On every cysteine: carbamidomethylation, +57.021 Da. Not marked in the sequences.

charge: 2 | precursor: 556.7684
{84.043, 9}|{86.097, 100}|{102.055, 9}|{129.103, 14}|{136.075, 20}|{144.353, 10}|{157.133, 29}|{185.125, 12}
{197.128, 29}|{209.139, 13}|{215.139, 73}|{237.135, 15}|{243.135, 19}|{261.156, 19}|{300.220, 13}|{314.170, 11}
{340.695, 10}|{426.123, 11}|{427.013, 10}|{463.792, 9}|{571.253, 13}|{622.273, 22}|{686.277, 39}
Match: ELAIDYM[Oxidation]NK (prob. 99%)
Modifications: oxidation on M7 | Chemical formula: C48H77N11O17S | Theoretical neutral mass: 1111.5220 Da | Error: +0.3 ppm | Explained intensity: 64% | Cleavages seen: 5 of 8 | Protein: Oligopeptide transport ATP-binding protein AmiE (amiE, P0A2U8) | Position in protein: 135-143 | Order not fixed by the main ion series: E1-L2, Y6-M7, N8-K9
Assigned peaks: 261.16 y2 | 571.25 y4 | 686.28 y5 | 243.14 b2 | 314.17 b3 | 129.10 y1-H2O | 102.06 a1 | 215.14 a2 | 84.04 imm(E-H2O) | 86.10 imm(L/I) | 136.08 imm(Y)

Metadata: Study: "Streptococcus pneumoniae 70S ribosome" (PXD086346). This sample is of Streptococcus pneumoniae TIGR4 origin. Sample details: strain: TIGR4; material: purified 70S ribosome; genotype: wild type; extract: in-gel trypsin digest, three gel slices. Digestion protease: trypsin. Run on Q Exactive HF.